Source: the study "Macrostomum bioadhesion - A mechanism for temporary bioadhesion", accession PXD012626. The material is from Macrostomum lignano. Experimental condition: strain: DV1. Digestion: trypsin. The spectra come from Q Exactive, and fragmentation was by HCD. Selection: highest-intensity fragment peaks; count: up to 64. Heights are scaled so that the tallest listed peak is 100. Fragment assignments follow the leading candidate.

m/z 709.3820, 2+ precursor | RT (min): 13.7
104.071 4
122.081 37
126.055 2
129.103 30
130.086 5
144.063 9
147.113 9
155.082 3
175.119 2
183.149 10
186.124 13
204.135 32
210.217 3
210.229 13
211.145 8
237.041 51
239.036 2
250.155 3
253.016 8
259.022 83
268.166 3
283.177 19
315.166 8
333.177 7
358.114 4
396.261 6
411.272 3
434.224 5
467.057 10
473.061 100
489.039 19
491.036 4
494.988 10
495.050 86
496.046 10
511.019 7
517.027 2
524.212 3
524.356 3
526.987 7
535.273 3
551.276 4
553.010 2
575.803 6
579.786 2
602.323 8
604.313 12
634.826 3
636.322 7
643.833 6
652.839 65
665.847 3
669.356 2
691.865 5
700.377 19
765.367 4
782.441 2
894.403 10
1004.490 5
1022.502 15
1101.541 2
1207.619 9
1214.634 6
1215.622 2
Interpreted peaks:
- y1, 147.113
- y2, 204.135
- y3, 333.177
- y4, 434.224
- y5, 535.273
- y6, 636.322
- y7, 765.367
- y8, 894.403
- y9, 1022.502
- y10^2+, 575.803
- y11, 1207.619
- y11^2+, 604.313
- y12^2+, 652.839
- b2, 211.145
- b3, 268.166
- b4, 396.261
- b5, 524.356
- b7, 782.441
- b11, 1214.634
- y1-H2O, 129.103
- y1-NH3, 130.086
- y2-H2O, 186.124
- y3-H2O, 315.166
- y9-H2O, 1004.490
- y12-H2O^2+, 643.833
- b3-H2O, 250.155
- a2, 183.149
- precursor-H2O^2+, 700.377
- int. PGK, 283.177
- int. PGKK, 411.272
- int. PGKKEE, 669.356
Peptide candidates:
- LPGKKEETTTEGK 99%
Chemical formula: C60H104N16O23; Share of listed intensity explained: 40%; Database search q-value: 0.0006; Observed mass: 1416.749 Da